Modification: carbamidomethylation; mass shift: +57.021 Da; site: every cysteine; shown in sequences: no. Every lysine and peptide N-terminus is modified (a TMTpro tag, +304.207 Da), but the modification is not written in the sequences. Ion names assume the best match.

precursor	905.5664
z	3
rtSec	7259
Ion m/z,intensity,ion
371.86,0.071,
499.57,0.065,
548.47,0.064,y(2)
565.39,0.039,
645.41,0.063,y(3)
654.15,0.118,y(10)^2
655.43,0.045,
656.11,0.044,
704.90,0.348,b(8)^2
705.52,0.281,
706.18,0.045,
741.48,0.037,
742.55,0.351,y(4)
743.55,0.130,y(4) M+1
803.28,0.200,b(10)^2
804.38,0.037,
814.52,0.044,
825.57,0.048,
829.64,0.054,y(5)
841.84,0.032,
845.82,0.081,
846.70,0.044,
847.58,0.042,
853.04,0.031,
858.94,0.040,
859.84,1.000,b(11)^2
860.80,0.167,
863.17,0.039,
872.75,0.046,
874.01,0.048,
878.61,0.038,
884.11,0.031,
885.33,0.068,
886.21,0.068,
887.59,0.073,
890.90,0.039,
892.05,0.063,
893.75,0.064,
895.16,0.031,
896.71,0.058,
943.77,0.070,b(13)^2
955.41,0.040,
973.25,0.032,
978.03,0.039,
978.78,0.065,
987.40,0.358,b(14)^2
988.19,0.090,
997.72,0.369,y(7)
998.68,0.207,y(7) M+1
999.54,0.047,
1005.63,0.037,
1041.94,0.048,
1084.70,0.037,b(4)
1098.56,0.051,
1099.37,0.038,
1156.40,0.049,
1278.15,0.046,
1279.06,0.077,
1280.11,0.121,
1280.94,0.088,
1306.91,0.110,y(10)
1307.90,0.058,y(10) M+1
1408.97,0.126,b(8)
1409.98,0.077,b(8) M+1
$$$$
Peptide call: KTVFPGAVPVLPASPPPK
Estimated probability: 99%
Formula: C111[13C]21H215N23[15N]6O30; Calculated monoisotopic mass: 2713.6716 Da; Mass error: +2.1 ppm; Intensity explained: 58%; Bonds covered: 8 of 17; Protein match: Epidermal growth factor receptor substrate 15-like 1 (EPS15L1, Q9UBC2); Location: 216-233; Observed mass: 2713.677 Da

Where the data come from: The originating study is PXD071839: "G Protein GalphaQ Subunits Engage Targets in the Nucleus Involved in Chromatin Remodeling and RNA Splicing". The sample was taken from Homo sapiens. Sample details: strain: HEK293A; material: cells; extract: streptavidin pulldown of biotinylated proteins; multiplexed conditions: Galphaq(Q209L)-TurboID, Galphaq(wild type)-TurboID, TurboID-CaaX control. Proteolysis: trypsin. Acquisition: CID on Orbitrap Fusion. MS2 resolution: low (0.5 m/z tolerance).